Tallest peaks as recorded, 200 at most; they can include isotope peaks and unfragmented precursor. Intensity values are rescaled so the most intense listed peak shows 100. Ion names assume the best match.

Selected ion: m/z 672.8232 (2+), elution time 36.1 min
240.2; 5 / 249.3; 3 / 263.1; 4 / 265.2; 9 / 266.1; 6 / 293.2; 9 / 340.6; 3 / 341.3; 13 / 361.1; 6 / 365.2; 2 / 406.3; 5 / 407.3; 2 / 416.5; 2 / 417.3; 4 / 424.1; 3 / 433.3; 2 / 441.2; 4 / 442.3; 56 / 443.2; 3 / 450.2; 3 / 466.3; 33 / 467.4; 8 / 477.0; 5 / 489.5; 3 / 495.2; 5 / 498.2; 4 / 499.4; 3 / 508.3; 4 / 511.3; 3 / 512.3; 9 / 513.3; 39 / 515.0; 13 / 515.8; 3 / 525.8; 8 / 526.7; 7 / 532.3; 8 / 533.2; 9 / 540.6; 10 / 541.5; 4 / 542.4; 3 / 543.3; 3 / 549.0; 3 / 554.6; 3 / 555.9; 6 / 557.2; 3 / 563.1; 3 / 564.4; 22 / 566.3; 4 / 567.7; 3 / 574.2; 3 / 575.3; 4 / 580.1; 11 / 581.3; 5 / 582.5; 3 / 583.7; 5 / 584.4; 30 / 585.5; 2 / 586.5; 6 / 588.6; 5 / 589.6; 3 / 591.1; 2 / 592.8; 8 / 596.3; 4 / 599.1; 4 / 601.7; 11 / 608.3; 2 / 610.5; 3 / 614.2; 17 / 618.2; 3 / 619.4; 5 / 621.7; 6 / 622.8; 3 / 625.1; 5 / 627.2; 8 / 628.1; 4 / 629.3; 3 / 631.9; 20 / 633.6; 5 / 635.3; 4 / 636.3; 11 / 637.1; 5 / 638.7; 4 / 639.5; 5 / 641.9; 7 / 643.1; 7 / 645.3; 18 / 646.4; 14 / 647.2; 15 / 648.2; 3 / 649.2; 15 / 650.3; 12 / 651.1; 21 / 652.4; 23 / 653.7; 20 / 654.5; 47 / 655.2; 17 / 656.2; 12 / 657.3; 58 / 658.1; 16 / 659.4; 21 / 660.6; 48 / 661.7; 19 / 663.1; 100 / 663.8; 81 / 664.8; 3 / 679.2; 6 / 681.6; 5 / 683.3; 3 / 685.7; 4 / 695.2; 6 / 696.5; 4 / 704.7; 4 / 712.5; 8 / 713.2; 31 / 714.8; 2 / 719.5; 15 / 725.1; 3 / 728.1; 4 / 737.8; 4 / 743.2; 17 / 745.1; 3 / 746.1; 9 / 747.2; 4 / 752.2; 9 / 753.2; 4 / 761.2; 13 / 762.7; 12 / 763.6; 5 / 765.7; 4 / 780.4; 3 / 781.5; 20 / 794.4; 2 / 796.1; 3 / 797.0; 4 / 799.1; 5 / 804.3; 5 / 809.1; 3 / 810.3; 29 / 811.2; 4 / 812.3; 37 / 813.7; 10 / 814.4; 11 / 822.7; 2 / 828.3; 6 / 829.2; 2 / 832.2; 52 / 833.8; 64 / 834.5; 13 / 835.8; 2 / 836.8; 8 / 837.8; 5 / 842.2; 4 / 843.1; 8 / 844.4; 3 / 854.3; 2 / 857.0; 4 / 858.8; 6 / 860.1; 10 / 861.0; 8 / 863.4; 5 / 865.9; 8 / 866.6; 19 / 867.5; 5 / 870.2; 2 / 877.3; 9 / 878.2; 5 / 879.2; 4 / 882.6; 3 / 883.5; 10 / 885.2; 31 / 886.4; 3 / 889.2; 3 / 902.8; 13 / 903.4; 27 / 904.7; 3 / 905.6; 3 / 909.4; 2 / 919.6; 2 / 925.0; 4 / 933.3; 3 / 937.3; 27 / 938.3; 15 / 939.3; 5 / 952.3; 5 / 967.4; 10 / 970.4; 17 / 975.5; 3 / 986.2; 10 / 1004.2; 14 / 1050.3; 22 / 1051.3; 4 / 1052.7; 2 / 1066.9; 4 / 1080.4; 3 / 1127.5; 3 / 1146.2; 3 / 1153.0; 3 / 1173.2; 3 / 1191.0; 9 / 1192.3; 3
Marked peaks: 341.3 [y2] | 513.3 [y4] | 584.4 [y5] | 713.2 [y6] | 812.3 [y7] | 883.5 [y8] | 970.4 [y9] | 601.7 [y11^2] | 533.2 [b6] | 761.2 [b8] | 832.2 [b9] | 903.4 [b10] | 1004.2 [b11] | 614.2 [b7-H2O] | 743.2 [b8-H2O] | 814.4 [b9-H2O] | 442.3 [y3 or y8^2] | 663.8 [parent-H2O^2] | 585.5 [y5 iso1]
Peptide call: AATMSAVEAATC(+57.02)R(+6.02), high
Backbone bonds with an ion: 9 of 12 | Taxon: Mus musculus

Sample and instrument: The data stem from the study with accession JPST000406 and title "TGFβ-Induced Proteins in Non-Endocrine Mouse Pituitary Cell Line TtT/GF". Source organism: Mus musculus. Conditions of this sample: strain: TtT/GF; material: cultured cells; silac mix: vehicle (light) and SB431542 TGFβ receptor I inhibitor (heavy); fraction: fraction 10. For digestion, trypsin was used. Tandem mass spectra were obtained on LTQ Orbitrap. Fragment tolerance: 0.5 m/z.